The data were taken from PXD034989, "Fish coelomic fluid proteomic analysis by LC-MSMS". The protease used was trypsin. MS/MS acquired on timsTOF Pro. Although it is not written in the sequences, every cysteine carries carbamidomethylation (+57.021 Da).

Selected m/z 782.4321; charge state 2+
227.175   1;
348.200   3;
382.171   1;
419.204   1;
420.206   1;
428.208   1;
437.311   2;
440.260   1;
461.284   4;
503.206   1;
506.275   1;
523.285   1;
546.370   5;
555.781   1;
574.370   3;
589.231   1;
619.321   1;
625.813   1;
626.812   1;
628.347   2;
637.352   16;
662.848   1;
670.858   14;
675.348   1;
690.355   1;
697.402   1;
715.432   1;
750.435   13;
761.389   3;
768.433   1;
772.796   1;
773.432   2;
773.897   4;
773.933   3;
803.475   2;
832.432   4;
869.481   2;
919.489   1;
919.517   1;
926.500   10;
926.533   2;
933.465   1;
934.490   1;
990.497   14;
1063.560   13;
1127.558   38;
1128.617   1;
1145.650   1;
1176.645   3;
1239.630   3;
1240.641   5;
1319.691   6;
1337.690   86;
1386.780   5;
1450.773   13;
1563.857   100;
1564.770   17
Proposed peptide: ILPIHGTAAASLPM(+15.99)R
ID confidence: 99%
Modified residues: oxidation on M14 | Elemental formula: C69H118N20O19S | Monoisotopic mass: 1562.8603 Da | Error: -6.8 ppm | Cleavages seen: 11 of 14 | Order not shown by the fragments: S11-L12, P13-R15
Assignments: [(419.204, "y3"), (619.321, "y5"), (690.355, "y6"), (761.389, "y7"), (832.432, "y8"), (933.465, "y9"), (990.497, "y10"), (1127.558, "y11"), (1240.641, "y12"), (1337.690, "y13"), (1450.773, "y14"), (227.175, "b2"), (437.311, "b4"), (574.370, "b5"), (803.475, "b8"), (1145.650, "b12"), (768.433, "y8-64"), (869.481, "y9-64"), (926.500, "y10-64"), (1063.560, "y11-64"), (1176.645, "y12-64"), (1319.691, "y13-18"), (1386.780, "y14-64"), (546.370, "a5"), (750.435, "precursor-64^2+"), (773.432, "precursor-18^2+"), (773.933, "precursor-17^2+"), (1563.857, "precursor"), (348.200, "internal PIH"), (461.284, "internal LPIH")]